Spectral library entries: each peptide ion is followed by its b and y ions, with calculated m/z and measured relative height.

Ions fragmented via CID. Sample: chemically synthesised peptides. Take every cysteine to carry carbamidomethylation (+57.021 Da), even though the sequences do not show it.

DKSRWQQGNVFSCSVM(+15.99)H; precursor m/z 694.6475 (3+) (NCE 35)
244.1292 <2> [b2]
244.1348 <2> [b4^2+]
245.1099 <1> [y4^2+]
303.1122 <5> [y2]
325.1253 <1> [y5^2+]
331.1612 <1> [b3]
337.1745 <1> [b5^2+]
368.6413 <1> [y6^2+]
401.2037 <2> [b6^2+]
402.1806 <3> [y3]
442.1755 <5> [y7^2+]
465.2330 <6> [b7^2+]
487.2623 <4> [b4]
489.2126 <7> [y4]
491.7097 <2> [y8^2+]
493.7438 <8> [b8^2+]
550.7653 <11> [b9^2+]
600.2994 <60> [b10^2+]
641.2712 <4> [y11^2+]
649.2432 <16> [y5]
673.8336 <100> [b11^2+]
705.3005 <1> [y12^2+]
717.3497 <9> [b12^2+]
736.2753 <43> [y6]
797.3650 <5> [b13^2+]
798.3401 <4> [y13^2+]
801.4002 <10> [b6]
840.8810 <5> [b14^2+]
876.3907 <4> [y14^2+]
883.3437 <78> [y7]
890.4152 <14> [b15^2+]
919.9067 <32> [y15^2+]
929.4588 <5> [b7]
963.9329 <33> [b16^2+]
982.4121 <11> [y8]
986.4802 <3> [b8]
1096.4551 <3> [y9]
1100.5232 <3> [b9]
1153.4764 <6> [y10]
1199.5916 <5> [b10]
1281.5350 <1> [y11]
1346.6600 <1> [b11]
1433.6920 <1> [b12]
1593.7227 <1> [b13]
1595.6730 <1> [y13]
1680.7548 <1> [b14]

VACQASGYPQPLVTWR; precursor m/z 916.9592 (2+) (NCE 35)
331.1435 <1> [b3]
361.1983 <3> [y2]
459.2020 <1> [b4]
462.2459 <27> [y3]
498.7849 <1> [y8^2+]
530.2391 <3> [b5]
561.3143 <8> [y4]
580.3166 <1> [y9^2+]
617.2712 <2> [b6]
652.3433 <1> [y11^2+]
674.2927 <4> [b7]
674.3984 <4> [y5]
687.8619 <1> [y12^2+]
771.4512 <26> [y6]
831.9065 <6> [y14^2+]
837.3560 <42> [b8]
867.4250 <1> [y15^2+]
899.5098 <4> [y7]
934.4088 <1> [b9]
996.5625 <100> [y8]
1062.4673 <16> [b10]
1159.5200 <10> [b11]
1159.6259 <10> [y9]
1216.6473 <15> [y10]
1272.6041 <6> [b12]
1303.6793 <15> [y11]
1371.6726 <29> [b13]
1374.7164 <5> [y12]
1472.7202 <4> [b14]
1502.7750 <1> [y13]
1658.7996 <4> [b15]
1662.8057 <1> [y14]

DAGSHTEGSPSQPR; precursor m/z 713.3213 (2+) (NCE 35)
272.1717 <22> [y2]
400.2303 <4> [y3]
468.1837 <19> [b5]
479.7331 <1> [y9^2+]
487.2623 <5> [y4]
548.2625 <39> [y10^2+]
569.2314 <26> [b6]
577.7391 <1> [b12^2+]
584.3151 <79> [y5]
591.7785 <10> [y11^2+]
620.2892 <34> [y12^2+]
626.2654 <2> [b13^2+]
655.8078 <100> [y13^2+]
671.3471 <21> [y6]
698.2740 <38> [b7]
728.3686 <72> [y7]
755.2955 <13> [b8]
842.3275 <41> [b9]
857.4112 <53> [y8]
939.3802 <1> [b10]
958.4589 <86> [y9]
1026.4124 <4> [b11]
1095.5178 <10> [y10]
1154.4708 <21> [b12]
1182.5498 <1> [y11]
1239.5713 <1> [y12]
1251.5237 <1> [b13]

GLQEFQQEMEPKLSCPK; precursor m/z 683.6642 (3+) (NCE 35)
244.1656 <1> [y2]
246.1178 <1> [y4^2+]
299.1714 <5> [b3]
366.7073 <1> [y6^2+]
404.1962 <1> [y3]
415.2336 <15> [y7^2+]
428.2140 <6> [b4]
479.7549 <13> [y8^2+]
491.2282 <1> [y4]
545.2752 <4> [y9^2+]
575.2824 <9> [b5]
604.3123 <4> [y5]
609.7965 <12> [y10^2+]
673.8258 <19> [y11^2+]
703.3409 <2> [b6]
723.3401 <1> [b12^2+]
732.4073 <1> [y6]
737.8550 <32> [y12^2+]
811.3893 <63> [y13^2+]
823.3981 <1> [b14^2+]
829.4600 <2> [y7]
831.3995 <2> [b7]
875.9106 <100> [y14^2+]
903.4135 <1> [b15^2+]
939.9399 <41> [y15^2+]
958.5026 <1> [y8]
960.4421 <2> [b8]
996.4819 <1> [y16^2+]
1089.5431 <1> [y9]
1091.4827 <6> [b9]
1218.5857 <1> [y10]
1220.5253 <3> [b10]
1346.6443 <1> [y11]

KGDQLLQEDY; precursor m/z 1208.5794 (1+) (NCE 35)
426.1507 <1> [y3]
429.2092 <2> [b4]
542.2933 <9> [b5]
554.2093 <3> [y4]
655.3774 <24> [b6]
667.2933 <2> [y5]
780.3774 <2> [y6]
783.4359 <19> [b7]
908.4360 <9> [y7]
912.4785 <32> [b8]
1023.4630 <1> [y8]
1027.5055 <100> [b9]
1080.4844 <5> [y9]

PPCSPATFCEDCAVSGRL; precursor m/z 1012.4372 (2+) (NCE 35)
288.2030 <1> [y2]
345.2245 <10> [y3]
355.1435 <7> [b3]
432.2565 <23> [y4]
442.1755 <16> [b4]
503.7347 <7> [y9^2+]
531.3250 <11> [y5]
602.3621 <12> [y6]
610.2654 <19> [b6]
657.2843 <5> [y11^2+]
711.3130 <10> [b7]
743.3267 <7> [y13^2+]
762.3927 <100> [y7]
791.8531 <16> [y14^2+]
835.3691 <18> [y15^2+]
858.3815 <16> [b8]
877.4196 <23> [y8]
915.3844 <34> [y16^2+]
1006.4622 <4> [y9]
1018.4121 <3> [b9]
1147.4547 <7> [b10]
1166.4929 <32> [y10]
1262.4817 <58> [b11]
1313.5613 <32> [y11]
1414.6090 <17> [y12]
1485.6461 <10> [y13]
1493.5494 <1> [b13]
1582.6989 <52> [y14]
1592.6178 <9> [b14]
1669.7308 <16> [y15]
1679.6498 <4> [b15]
1829.7615 <5> [y16]
1926.8143 <1> [y17]

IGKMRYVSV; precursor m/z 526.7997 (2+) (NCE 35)
171.1128 <3> [b2]
205.1183 <29> [y2]
299.2078 <9> [b3]
304.1867 <1> [y3]
312.1792 <2> [y5^2+]
375.2100 <3> [b6^2+]
424.7442 <100> [b7^2+]
430.2483 <15> [b4]
441.7469 <78> [y7^2+]
467.2500 <14> [y4]
468.2602 <72> [b8^2+]
470.2577 <92> [y8^2+]
586.3494 <6> [b5]
623.3511 <22> [y5]
749.4127 <11> [b6]
754.3916 <51> [y6]
848.4811 <61> [b7]
882.4866 <7> [y7]
935.5131 <7> [b8]
939.5081 <13> [y8]

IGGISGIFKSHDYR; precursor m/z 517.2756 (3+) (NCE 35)
171.1128 <2> [b2]
175.1190 <1> [y1]
227.1082 <1> [y3^2+]
228.1343 <3> [b3]
338.1823 <19> [y2]
339.1537 <4> [y5^2+]
341.2183 <2> [b4]
403.2012 <2> [y6^2+]
428.2504 <1> [b5]
437.2633 <1> [b9^2+]
453.2092 <1> [y3]
476.7354 <2> [y7^2+]
485.2718 <1> [b6]
533.2775 <1> [y8^2+]
561.7881 <8> [y9^2+]
590.2681 <1> [y4]
598.3559 <2> [b7]
605.3042 <33> [y10^2+]
606.8222 <20> [b12^2+]
661.8462 <10> [y11^2+]
677.3002 <2> [y5]
688.3539 <1> [b13^2+]
690.3569 <40> [y12^2+]
718.8677 <100> [y13^2+]
745.4243 <1> [b8]
805.3951 <1> [y6]
873.5193 <2> [b9]
952.4636 <1> [y7]
960.5513 <1> [b10]
1065.5476 <1> [y8]
1212.6372 <1> [b12]

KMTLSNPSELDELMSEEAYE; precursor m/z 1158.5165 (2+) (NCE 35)
361.1904 <1> [b3]
382.1609 <4> [y3]
474.2745 <9> [b4]
511.2035 <8> [y4]
551.2841 <4> [b10^2+]
561.3065 <9> [b5]
640.2460 <30> [y5]
673.3188 <4> [b12^2+]
675.3494 <75> [b6]
727.2781 <22> [y6]
729.8609 <4> [b13^2+]
772.4022 <9> [b7]
795.3811 <5> [b14^2+]
858.3186 <24> [y7]
859.4342 <15> [b8]
903.4185 <6> [b16^2+]
967.9397 <22> [b17^2+]
971.4026 <26> [y8]
988.4768 <60> [b9]
1003.4583 <65> [b18^2+]
1084.9900 <80> [b19^2+]
1100.4452 <10> [y9]
1101.5609 <59> [b10]
1215.4722 <8> [y10]
1216.5878 <33> [b11]
1328.5563 <22> [y11]
1345.6304 <52> [b12]
1457.5989 <4> [y12]
1458.7145 <69> [b13]
1544.6309 <3> [y13]
1589.7550 <100> [b14]
1641.6836 <49> [y14]
1676.7870 <18> [b15]
1755.7266 <5> [y15]
1805.8296 <23> [b16]
1842.7585 <7> [y16]
1934.8722 <11> [b17]
1955.8427 <4> [y17]

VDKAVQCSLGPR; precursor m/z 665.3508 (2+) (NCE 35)
215.1026 <1> [b2]
272.1717 <4> [y2]
321.1845 <1> [b6^2+]
329.1932 <6> [y3]
343.1976 <3> [b3]
345.1736 <1> [y6^2+]
401.1998 <1> [b7^2+]
409.2029 <1> [y7^2+]
414.2347 <8> [b4]
442.2773 <3> [y4]
494.2556 <1> [y9^2+]
501.2579 <1> [b9^2+]
513.3031 <6> [b5]
529.3093 <3> [y5]
529.7686 <3> [b10^2+]
558.3032 <24> [y10^2+]
615.8166 <100> [y11^2+]
641.3617 <6> [b6]
689.3399 <10> [y6]
801.3923 <2> [b7]
817.3985 <27> [y7]
888.4244 <2> [b8]
916.4669 <20> [y8]
987.5040 <23> [y9]
1001.5084 <4> [b9]
1058.5299 <3> [b10]
1115.5990 <2> [y10]
1155.5826 <1> [b11]
1230.6260 <1> [y11]

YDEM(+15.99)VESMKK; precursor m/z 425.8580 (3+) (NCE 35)
138.1075 <1> [y2^2+]
147.1128 <5> [y1]
203.6278 <1> [y3^2+]
247.1438 <7> [y4^2+]
275.2078 <1> [y2]
279.0975 <19> [b2]
311.6651 <2> [y5^2+]
361.1993 <7> [y6^2+]
406.2483 <6> [y3]
408.1401 <11> [b3]
434.7170 <8> [y7^2+]
493.2803 <20> [y4]
499.2383 <90> [y8^2+]
555.1755 <10> [b4]
556.7518 <100> [y9^2+]
565.2307 <2> [b9^2+]
622.3229 <7> [y5]
654.2440 <10> [b5]
721.3913 <3> [y6]
783.2866 <2> [b6]
868.4267 <1> [y7]
870.3186 <1> [b7]
1001.3591 <1> [b8]